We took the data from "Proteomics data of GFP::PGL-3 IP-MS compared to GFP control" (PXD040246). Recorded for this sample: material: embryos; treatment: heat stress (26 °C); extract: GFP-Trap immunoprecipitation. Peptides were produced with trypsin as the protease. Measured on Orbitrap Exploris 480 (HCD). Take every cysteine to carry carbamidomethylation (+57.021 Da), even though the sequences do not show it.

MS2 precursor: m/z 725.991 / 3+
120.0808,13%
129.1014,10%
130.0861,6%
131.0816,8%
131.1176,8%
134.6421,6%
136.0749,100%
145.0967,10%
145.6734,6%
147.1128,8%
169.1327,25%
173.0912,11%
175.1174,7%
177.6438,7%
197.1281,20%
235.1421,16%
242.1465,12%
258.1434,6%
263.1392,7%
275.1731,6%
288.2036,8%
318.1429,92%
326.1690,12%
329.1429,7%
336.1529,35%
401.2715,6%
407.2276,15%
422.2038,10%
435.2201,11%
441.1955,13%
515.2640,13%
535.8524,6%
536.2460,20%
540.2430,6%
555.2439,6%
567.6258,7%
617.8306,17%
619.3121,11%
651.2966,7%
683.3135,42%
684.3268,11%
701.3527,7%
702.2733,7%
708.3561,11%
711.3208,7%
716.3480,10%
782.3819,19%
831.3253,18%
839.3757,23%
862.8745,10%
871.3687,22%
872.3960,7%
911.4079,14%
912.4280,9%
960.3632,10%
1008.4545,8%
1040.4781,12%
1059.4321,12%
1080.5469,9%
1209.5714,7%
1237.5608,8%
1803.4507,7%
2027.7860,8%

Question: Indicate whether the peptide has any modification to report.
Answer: Yes, oxidation on M10 and oxidation on M16.

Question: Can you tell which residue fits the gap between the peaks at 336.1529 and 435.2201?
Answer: The peaks are 99.0672 apart, matching valine (V) with residue mass 99.0684.

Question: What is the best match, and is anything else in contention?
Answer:
1. ATYVPVEDNM[Oxidation]EEVFNM[Oxidation]QK | confident, 99%

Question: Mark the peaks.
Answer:
136.0749: imm. Y
318.1429: b3-H2O
683.3135: y5
336.1529: b3
169.1327: int(VP-CO)
839.3757: y14-CH4SO²⁺
871.3687: y14²⁺
536.2460: y4
197.1281: int(VP)
782.3819: y6
235.1421: int(YV-CO)
407.2276: a4
441.1955: int(PVED)
120.0808: imm. F
326.1690: int(PVE)
173.0912: b2
619.3121: y5-CH4SO
435.2201: b4
129.1014: y1-H2O
422.2038: y3
145.0967: a2
147.1128: y1
263.1392: int(YV)
702.2733: int(PVEDNM[Oxidation])
258.1434: y2-NH3
130.0861: y1-NH3
275.1731: y2

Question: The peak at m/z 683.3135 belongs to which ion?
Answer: Peak m/z 683.3135 -> y5: the last 5 residues (FNMQK), charge 1+.

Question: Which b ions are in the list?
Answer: b2, b3 and b4.

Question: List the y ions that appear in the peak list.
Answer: y1, y2, y3, y4, y5, y6 and y14.

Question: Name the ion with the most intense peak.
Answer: m/z 136.0749 is labelled imm. Y, which refers to the immonium ion of tyrosine.